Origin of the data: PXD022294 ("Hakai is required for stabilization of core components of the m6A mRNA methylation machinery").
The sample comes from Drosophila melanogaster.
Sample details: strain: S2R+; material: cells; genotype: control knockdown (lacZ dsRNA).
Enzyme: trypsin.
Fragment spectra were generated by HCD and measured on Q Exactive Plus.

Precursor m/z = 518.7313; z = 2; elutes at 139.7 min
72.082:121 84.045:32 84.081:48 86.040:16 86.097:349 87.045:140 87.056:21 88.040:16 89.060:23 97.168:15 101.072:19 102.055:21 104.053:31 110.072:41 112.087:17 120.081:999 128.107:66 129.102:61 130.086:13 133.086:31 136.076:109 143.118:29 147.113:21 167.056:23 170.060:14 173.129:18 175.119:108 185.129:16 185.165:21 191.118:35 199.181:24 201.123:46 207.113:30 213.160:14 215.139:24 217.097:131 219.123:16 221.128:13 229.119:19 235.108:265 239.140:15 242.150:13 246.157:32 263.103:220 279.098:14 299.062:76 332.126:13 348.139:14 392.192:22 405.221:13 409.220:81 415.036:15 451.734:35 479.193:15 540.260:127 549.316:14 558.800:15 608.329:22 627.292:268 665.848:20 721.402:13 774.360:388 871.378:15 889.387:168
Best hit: FDFSMYAR - 0.99
Explained intensity: 61%; Bonds covered: 7 of 7; Protein: Protein purity of essence (poe, Q9VLT5); Position in protein: 3844-3851; Measured neutral mass: 1035.448 Da; Order taken from the database: none
Identified fragments: 88.040 [immonium D] | 104.053 [immonium M] | 112.087 [immonium R-NH3] | 120.081 [immonium F] | 136.076 [immonium Y] | 175.119 [y1] | 235.108 [a2] | 246.157 [y2] | 263.103 [b2] | 392.192 [y3-NH3] | 409.220 [y3] | 479.193 [b4-H2O] | 540.260 [y4] | 627.292 [y5] | 774.360 [y6] | 871.378 [y7-H2O] | 889.387 [y7]